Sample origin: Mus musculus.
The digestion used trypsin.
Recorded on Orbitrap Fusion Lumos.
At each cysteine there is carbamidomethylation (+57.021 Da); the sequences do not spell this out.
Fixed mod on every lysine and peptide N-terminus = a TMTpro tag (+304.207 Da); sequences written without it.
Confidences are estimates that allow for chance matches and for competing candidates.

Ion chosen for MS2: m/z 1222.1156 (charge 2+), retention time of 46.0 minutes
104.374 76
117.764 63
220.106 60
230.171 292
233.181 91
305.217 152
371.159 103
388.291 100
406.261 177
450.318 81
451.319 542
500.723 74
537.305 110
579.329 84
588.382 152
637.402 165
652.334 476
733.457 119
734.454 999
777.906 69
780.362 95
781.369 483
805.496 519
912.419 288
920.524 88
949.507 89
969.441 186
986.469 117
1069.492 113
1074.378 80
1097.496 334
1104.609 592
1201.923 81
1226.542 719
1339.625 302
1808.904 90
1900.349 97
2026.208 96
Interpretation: TMDEMGQEIPSDAPWK (99%)
PTMs: only the fixed ones | Calculated mass: 2442.2056 Da | Bonds covered: 14 of 15 | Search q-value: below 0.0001 | Protein: Amine oxidase [flavin-containing] B (Maob, Q8BW75) | Protein's organism: Mus musculus | Observed mass: 2442.217 Da
Annotated peaks: y(1) +K (451.32); y(2) +W (637.40); y(3) +P (734.45); y(4) +A (805.50); y(5) +D (920.52); y(7) +PS (1104.61); b(1) +T (406.26); b(2) +M (537.31); b(3) +D (652.33); b(4) +E (781.37); b(5) +M (912.42); b(6) +G (969.44); b(7) +Q (1097.50); b(8) +E (1226.54); b(9) +I (1339.63); internal PSDA (371.16); tag ion (305.22)